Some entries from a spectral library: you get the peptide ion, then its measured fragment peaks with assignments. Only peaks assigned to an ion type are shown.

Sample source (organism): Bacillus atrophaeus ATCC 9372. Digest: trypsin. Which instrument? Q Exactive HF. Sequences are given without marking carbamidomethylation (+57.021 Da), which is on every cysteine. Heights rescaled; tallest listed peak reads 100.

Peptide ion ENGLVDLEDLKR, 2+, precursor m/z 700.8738
<pre>
- 102.055/13 <a1>
- 175.119/38 <y1>
- 226.081/28 <b2-18>
- 244.091/15 <b2>
- 283.105/21 <b3-18>
- 301.113/28 <b3>
- 386.202/11 <a4>
- 396.188/25 <b4-18>
- 414.197/19 <b4>
- 416.297/16 <y3>
- 531.323/20 <y4>
- 660.368/34 <y5>
- 691.868/17 <precursor-18^2+>
- 773.453/49 <y6>
- 888.480/83 <y7>
- 987.544/100 <y8>
</pre>
Estimated probability: 99%

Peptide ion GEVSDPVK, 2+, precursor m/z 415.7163
<pre>
- 70.066/91 <P immonium>
- 72.081/86 <V immonium>
- 84.045/20 <E-18 immonium>
- 84.081/99 <K-17 immonium>
- 102.055/20 <E immonium>
- 129.102/100 <y1-18>
- 130.087/32 <y1-17>
- 147.113/45 <y1>
- 159.076/81 <a2>
- 187.072/68 <b2>
- 343.234/64 <y3>
- 545.295/29 <y5>
- 644.363/31 <y6>
</pre>
Estimated probability: 99%

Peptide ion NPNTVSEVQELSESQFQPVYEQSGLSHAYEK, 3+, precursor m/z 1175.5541
<pre>
- 276.132/4 <internal-QF>
- 295.139/8 <internal-PNT-18>
- 308.134/5 <b3-18>
- 309.119/7 <b3-17>
- 313.151/6 <internal-PNT>
- 326.145/6 <b3>
- 409.183/16 <b4-18>
- 410.166/12 <b4-17>
- 427.192/16 <b4>
- 439.216/11 <y3>
- 489.234/4 <internal-PVYE>
- 491.222/14 <internal-SQFQ>
- 498.263/5 <a5>
- 508.252/16 <b5-18>
- 509.241/9 <b5-17>
- 510.256/14 <y4>
- 526.263/12 <b5>
- 613.294/4 <b6>
- 617.293/4 <internal-PVYEQ>
- 647.315/13 <y5>
- 706.327/15 <y12^2+>
- 725.313/5 <b7-17>
- 734.345/20 <y6>
- 742.334/5 <b7>
- 804.388/41 <y14^2+>
- 823.392/6 <b8-18>
- 824.379/8 <b8-17>
- 841.401/9 <b8>
- 847.429/5 <y7>
- 859.909/12 <y15-17^2+>
- 868.424/5 <y15^2+>
- 904.452/15 <y8>
- 969.456/6 <b9>
- 991.481/20 <y9>
- 1049.490/7 <y18^2+>
- 1080.503/7 <b10-18>
- 1081.490/7 <b10-17>
- 1098.513/13 <b10>
- 1102.518/9 <y10-17>
- 1119.538/14 <y10>
- 1157.535/7 <y20^2+>
- 1169.561/7 <precursor-18^3+>
- 1193.574/6 <b11-18>
- 1194.566/7 <b11-17>
- 1211.577/9 <b11>
- 1214.064/5 <y21^2+>
- 1248.584/23 <y11>
- 1278.585/5 <y22^2+>
- 1333.610/4 <y23-18^2+>
- 1342.619/6 <y23^2+>
- 1392.156/5 <y24^2+>
- 1411.649/32 <y12>
- 1491.697/4 <y26-17^2+>
- 1500.180/15 <y26^2+>
- 1510.697/7 <y13>
- 1549.706/6 <y27^2+>
- 1589.731/8 <y14-18>
- 1600.225/8 <y28^2+>
- 1607.765/100 <y14>
- 1718.824/9 <y15-17>
- 1735.829/9 <y15>
- 1882.910/12 <y16>
- 2314.029/4 <y20>
- 2315.033/6 <y20 isotope>
</pre>
Estimated probability: 99%

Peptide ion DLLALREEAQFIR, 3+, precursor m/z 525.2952
<pre>
- 120.081/7 <F immonium>
- 157.133/4 <internal-LA-28>
- 158.093/1 <y1-17>
- 175.119/11 <y1>
- 185.128/3 <internal-LA>
- 201.123/76 <a2>
- 229.118/23 <b2>
- 271.176/2 <y2-17>
- 288.202/2 <y2>
- 324.194/1 <b3-18>
- 341.227/2 <internal-ALR>
- 342.200/5 <b3>
- 435.273/4 <y3>
- 454.311/1 <internal-LALR>
- 563.328/3 <y4>
- 572.807/1 <y9-17^2+>
- 581.322/18 <y9^2+>
- 607.833/2 <y10-18^2+>
- 608.327/3 <y10-17^2+>
- 616.840/71 <y10^2+>
- 634.366/6 <y5>
- 664.373/2 <y11-18^2+>
- 664.873/4 <y11-17^2+>
- 673.382/100 <y11^2+>
- 763.407/2 <y6>
- 892.454/5 <y7>
- 1031.525/2 <y8-17>
- 1144.618/1 <y9-17>
</pre>
Estimated probability: 99%

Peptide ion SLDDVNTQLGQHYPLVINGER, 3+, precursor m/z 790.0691
<pre>
- 173.128/100 <a2>
- 175.119/11 <y1>
- 198.088/2 <internal-NT-18>
- 201.122/27 <b2>
- 216.098/2 <internal-NT>
- 229.117/3 <internal-LD>
- 231.061/4 <internal-DD>
- 298.137/2 <b3-18>
- 301.130/3 <internal-HY>
- 316.149/10 <b3>
- 330.130/4 <internal-DDV>
- 344.150/6 <y3-17>
- 361.184/4 <y3>
- 413.167/5 <b4-18>
- 431.175/14 <b4>
- 475.227/5 <y4>
- 486.212/2 <internal-GQHY>
- 502.249/6 <a5>
- 512.235/2 <b5-18>
- 530.246/5 <b5>
- 571.293/2 <y5-17>
- 588.311/10 <y5>
- 599.316/5 <y10^2+>
- 687.380/8 <y6>
- 691.865/5 <y12^2+>
- 748.400/20 <y13^2+>
- 800.450/3 <y7>
- 803.429/5 <y14-18^2+>
- 803.924/7 <y14-17^2+>
- 812.423/3 <y14^2+>
- 862.963/11 <y15^2+>
- 880.488/3 <y8-17>
- 897.514/62 <y8>
- 910.978/4 <y16-18^2+>
- 911.464/14 <y16-17^2+>
- 919.977/26 <y16^2+>
- 961.004/4 <y17-17^2+>
- 969.521/13 <y17^2+>
- 1018.516/3 <y18-17^2+>
- 1027.021/8 <y18^2+>
- 1027.522/13 <y18^2+ isotope>
- 1060.579/24 <y9>
- 1075.541/5 <y19-18^2+>
- 1076.028/8 <y19-17^2+>
- 1084.538/34 <y19^2+>
- 1197.648/16 <y10>
- 1382.717/18 <y12>
- 1495.796/6 <y13>
</pre>
Estimated probability: 99%